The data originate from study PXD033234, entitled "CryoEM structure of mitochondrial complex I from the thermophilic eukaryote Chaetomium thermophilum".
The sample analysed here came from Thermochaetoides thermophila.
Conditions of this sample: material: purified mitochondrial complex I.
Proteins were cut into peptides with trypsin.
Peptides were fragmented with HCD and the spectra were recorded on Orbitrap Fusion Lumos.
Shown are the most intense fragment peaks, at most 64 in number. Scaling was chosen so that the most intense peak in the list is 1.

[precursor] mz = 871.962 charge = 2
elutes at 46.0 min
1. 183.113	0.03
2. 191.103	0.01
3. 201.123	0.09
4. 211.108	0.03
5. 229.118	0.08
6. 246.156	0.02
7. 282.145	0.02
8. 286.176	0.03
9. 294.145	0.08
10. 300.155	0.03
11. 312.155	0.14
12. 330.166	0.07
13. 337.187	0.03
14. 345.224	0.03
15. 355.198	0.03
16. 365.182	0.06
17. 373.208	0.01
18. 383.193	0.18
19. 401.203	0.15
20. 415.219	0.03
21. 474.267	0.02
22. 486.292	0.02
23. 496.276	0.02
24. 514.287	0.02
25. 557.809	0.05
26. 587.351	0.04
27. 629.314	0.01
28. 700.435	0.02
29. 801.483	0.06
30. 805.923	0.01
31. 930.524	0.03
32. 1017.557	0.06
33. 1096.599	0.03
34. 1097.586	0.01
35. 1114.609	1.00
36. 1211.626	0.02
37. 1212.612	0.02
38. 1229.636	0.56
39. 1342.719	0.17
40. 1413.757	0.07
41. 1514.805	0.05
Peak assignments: 246.156: y2 +AR; 345.224: y3 +V; 474.267: y4 +E; 587.351: y5 +L; 700.435: y6 +I; 801.483: y7 +T; 930.524: y8 +E; 1017.557: y9 +S; 1114.609: y10 +P; 557.809: y10(2+); 1229.636: y11 +D; 1342.719: y12 +I; 1413.757: y13 +A; 1514.805: y14 +T; 229.118: b2 +EV; 330.166: b3 +T; 401.203: b4 +A; 514.287: b5 +I; 629.314: b6 +D; 1096.599: y10-H2O; 1097.586: y10-NH3; 1211.626: y11-H2O; 1212.612: y11-NH3; 211.108: b2-H2O; 312.155: b3-H2O; 383.193: b4-H2O; 496.276: b5-H2O; 201.123: a2; 373.208: a4; 486.292: a5; 286.176: internal TAI; 300.155: internal AID
Match: EVTAIDPSETILEVAR 0.99
Share of listed intensity explained: 92%
Precursor neutral mass: 1741.909 Da